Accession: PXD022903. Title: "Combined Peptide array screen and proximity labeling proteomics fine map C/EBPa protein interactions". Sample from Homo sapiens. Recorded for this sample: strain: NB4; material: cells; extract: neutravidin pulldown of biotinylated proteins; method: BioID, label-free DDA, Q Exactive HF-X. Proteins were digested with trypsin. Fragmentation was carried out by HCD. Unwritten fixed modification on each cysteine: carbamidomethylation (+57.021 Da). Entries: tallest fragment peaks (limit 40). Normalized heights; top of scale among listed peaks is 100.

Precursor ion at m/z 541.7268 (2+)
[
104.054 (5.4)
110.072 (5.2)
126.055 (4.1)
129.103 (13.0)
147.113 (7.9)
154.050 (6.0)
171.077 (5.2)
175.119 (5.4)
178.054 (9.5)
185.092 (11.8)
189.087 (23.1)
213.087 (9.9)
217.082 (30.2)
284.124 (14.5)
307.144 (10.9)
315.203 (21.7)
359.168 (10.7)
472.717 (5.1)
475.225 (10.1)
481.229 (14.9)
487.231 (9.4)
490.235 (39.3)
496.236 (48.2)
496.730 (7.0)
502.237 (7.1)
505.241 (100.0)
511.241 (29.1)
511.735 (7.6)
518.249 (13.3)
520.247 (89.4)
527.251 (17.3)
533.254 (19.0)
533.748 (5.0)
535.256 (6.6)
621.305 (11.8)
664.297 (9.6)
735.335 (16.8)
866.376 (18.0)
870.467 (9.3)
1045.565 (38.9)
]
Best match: SEMAEDLCK
Probability correct: 99%
PTMs: only the fixed ones
Formula: C42H71N11O18S2
Precursor mass error: -2.7 ppm
Bonds covered: 6 of 8
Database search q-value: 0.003
Species: Homo sapiens
Observed mass: 1081.439 Da
Termini: one end was not made by the enzyme
Order not fixed by the main ion series: S1-E2, D6-L7
Peaks accounted for:
147.113  y1+
307.144  y2+
535.256  y4+
664.297  y5+
735.335  y6+
866.376  y7+
217.082  b2+
129.103  y1-H2O+
359.168  y6-H2O++
189.087  a2+
104.054  imm(M)